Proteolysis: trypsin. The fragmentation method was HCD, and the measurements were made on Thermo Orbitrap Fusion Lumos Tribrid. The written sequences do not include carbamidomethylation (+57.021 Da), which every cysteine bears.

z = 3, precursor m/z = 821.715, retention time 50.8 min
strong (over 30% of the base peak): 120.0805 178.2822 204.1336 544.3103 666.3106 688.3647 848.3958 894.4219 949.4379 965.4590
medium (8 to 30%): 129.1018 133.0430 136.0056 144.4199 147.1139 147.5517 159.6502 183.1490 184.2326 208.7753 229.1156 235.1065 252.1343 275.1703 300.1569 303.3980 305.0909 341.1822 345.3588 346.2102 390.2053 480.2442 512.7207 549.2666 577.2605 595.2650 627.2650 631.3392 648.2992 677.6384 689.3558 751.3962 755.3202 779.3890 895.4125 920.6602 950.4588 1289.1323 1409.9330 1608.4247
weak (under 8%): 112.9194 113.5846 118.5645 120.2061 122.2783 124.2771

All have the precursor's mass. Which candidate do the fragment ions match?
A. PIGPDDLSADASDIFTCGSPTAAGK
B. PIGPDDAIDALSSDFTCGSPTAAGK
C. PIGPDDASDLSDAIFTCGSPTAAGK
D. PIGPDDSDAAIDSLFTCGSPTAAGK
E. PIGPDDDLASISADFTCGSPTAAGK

Answer: B

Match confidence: almost certain, 99%
Peaks accounted for:
m/z 147.1139: y1
m/z 204.1336: y2
m/z 275.1703: y3
m/z 346.2102: y4
m/z 544.3103: y6
m/z 631.3392: y7
m/z 688.3647: y8
m/z 848.3958: y9
m/z 949.4379: y10
m/z 480.2442: b5
m/z 595.2650: b6
m/z 666.3106: b7
m/z 779.3890: b8
m/z 894.4219: b9
m/z 965.4590: b10
m/z 129.1018: y1-H2O
m/z 577.2605: b6-H2O
m/z 648.2992: b7-H2O
m/z 183.1490: a2
m/z 751.3962: a8
m/z 300.1569: internal DAI
m/z 305.0909: internal CGS
m/z 341.1822: internal PTAA
m/z 627.2650: internal PDDAID
m/z 120.0805: Imm-F
m/z 133.0430: Imm-C(cam)